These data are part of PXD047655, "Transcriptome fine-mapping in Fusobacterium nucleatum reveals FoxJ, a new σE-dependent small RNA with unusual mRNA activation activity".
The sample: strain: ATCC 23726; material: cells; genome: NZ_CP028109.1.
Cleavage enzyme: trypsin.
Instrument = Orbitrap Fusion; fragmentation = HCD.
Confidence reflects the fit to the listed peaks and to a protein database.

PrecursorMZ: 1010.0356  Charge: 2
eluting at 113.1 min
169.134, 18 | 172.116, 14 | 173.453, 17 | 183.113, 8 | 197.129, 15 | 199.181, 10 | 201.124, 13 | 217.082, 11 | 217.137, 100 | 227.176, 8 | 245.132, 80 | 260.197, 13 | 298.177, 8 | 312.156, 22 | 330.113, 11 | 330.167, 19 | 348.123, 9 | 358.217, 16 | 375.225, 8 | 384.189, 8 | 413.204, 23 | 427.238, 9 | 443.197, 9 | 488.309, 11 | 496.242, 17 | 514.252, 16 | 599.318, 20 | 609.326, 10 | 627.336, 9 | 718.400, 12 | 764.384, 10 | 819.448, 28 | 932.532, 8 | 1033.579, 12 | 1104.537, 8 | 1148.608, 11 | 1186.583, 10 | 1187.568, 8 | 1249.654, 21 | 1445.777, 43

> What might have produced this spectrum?
1. MILSEPVTDTITTELDLK: 99%

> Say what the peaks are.
217.137 a2
245.132 b2
1445.777 y13
819.448 y7
413.204 int(SEPV)
312.156 int(LSE-H2O)
1249.654 y11
330.167 int(LSE)
169.134 int(PV-CO)
358.217 b3
514.252 int(PVTDT)
197.129 int(PV)
260.197 y2
201.124 int(LS)
1033.579 y9
718.400 y6
488.309 y4
217.082 int(SE)
1148.608 y10
199.181 int(IL-CO)
427.238 b4-H2O
627.336 int(PVTDTI)
227.176 int(IL)
298.177 int(PVT)
932.532 y8
375.225 y3
183.113 int(LS-H2O)

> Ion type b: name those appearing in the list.
b2 and b3.